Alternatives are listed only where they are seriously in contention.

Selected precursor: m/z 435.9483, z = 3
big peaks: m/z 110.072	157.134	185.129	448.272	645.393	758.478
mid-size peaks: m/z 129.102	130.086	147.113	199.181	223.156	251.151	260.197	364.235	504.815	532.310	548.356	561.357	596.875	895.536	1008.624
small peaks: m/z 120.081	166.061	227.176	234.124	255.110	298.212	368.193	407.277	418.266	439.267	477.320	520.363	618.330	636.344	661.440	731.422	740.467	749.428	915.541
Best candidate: LAILHLINGTIK (confident, 99%)
Modified residues: none
Calculated monoisotopic mass: 1304.8180 Da
Precursor mass error: +3.9 ppm
Bonds covered: 10 of 11
Neutral mass: 1304.823 Da
Peak annotations:
ion	m/z
Imm-H	110.072
y1-H2O	129.102
y1-NH3	130.086
y1	147.113
a2	157.134
b2	185.129
internal IL-CO	199.181
internal LH-CO	223.156
internal IL	227.176
internal LH	251.151
y2	260.197
b3	298.212
internal ILH	364.235
y4	418.266
y8-H2O++	439.267
y8++	448.272
internal ILHL	477.320
y9++	504.815
a5	520.363
y5	532.310
b5	548.356
y10++	561.357
y11++	596.875
y6	645.393
b6	661.440
y7-H2O	740.467
y7	758.478
y8	895.536
y9	1008.624

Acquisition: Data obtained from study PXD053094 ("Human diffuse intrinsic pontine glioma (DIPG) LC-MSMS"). The origin of the sample is Homo sapiens. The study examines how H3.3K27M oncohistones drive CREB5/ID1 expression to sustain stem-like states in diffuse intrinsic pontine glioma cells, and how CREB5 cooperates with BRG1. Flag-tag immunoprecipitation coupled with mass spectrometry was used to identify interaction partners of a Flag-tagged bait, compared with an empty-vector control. Experimental condition: material: anti-Flag immunoprecipitate from whole-cell lysate; extract: Flag affinity pull-down, SDS-PAGE gel bands. The protein sample was treated with trypsin for digestion. The fragmentation method was HCD, and the measurements were made on Q Exactive HF.